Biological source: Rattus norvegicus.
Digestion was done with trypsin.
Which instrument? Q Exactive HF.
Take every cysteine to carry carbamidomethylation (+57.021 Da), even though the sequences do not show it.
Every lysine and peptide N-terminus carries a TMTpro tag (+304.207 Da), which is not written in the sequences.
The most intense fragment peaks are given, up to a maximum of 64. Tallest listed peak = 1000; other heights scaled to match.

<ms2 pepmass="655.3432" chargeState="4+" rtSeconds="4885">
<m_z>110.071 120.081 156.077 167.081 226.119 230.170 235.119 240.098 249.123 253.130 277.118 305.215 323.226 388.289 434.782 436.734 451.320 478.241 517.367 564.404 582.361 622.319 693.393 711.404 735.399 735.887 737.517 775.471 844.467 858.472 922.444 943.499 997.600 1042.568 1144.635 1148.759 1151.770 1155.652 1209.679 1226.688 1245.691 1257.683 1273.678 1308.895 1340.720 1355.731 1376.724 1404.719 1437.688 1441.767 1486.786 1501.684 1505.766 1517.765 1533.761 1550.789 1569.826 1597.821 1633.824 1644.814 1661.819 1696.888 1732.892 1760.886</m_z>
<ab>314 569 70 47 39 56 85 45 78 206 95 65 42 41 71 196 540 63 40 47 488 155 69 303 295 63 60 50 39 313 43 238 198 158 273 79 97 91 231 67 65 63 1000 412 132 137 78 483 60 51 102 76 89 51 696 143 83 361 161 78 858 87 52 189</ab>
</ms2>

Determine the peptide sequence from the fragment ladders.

Precursor m/z 655.3432, charge 4+, neutral mass 2617.344 Da.

Beginning at water plus a proton (19.018), read the y ions from the C-terminus:
y1 451.320: +432.302 = K(+304.21)
y2 582.361: +131.041 = M
y3 711.404: +129.043 = E
y4 858.472: +147.068 = F
Difference between MH+ and the last y ion: 1759.88 = a stretch that the mass alone does not identify

From a start of one proton (1.007), the b ions read from the N-terminal end:
b1 737.517: +736.510 = K(+304.21) with the terminal +304.21
b3 997.600: +260.083 = maybe E + M; order not shown
b4 1144.635: +147.035 = M(+15.99)
b5 1273.678: +129.043 = E
b6 1404.719: +131.041 = M
b7 1533.761: +129.042 = E
b8 1661.819: +128.058 = Q
b9 1760.886: +99.067 = V

Result: K<gap 260.083>M[Oxidation]EMEQVFEMK, incomplete where a mass is shown.

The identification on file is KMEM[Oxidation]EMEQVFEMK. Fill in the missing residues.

ME weighs 260.083, for the gap of 260.083.
Total: 2617.345 Da calculated, 2617.344 Da from the precursor.

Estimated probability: 0.95
Peak labels:
  451.320 y1
  582.361 y2
  711.404 y3
  858.472 y4
  737.517 b1
  434.782 b2++
  997.600 b3
  1144.635 b4
  1273.678 b5
  1404.719 b6
  1533.761 b7
  1661.819 b8
  1760.886 b9
  693.393 y3-H2O
  1209.679 b5-CH4SO
  1340.720 b6-CH4SO
  1597.821 b8-CH4SO
  1696.888 b9-CH4SO
  1245.691 a5
  1376.724 a6
  1505.766 a7
  1633.824 a8
  1732.892 a9
  249.123 int(FE-CO)
  277.118 int(FE)
  120.081 imm(F)
  305.215 cleaved tag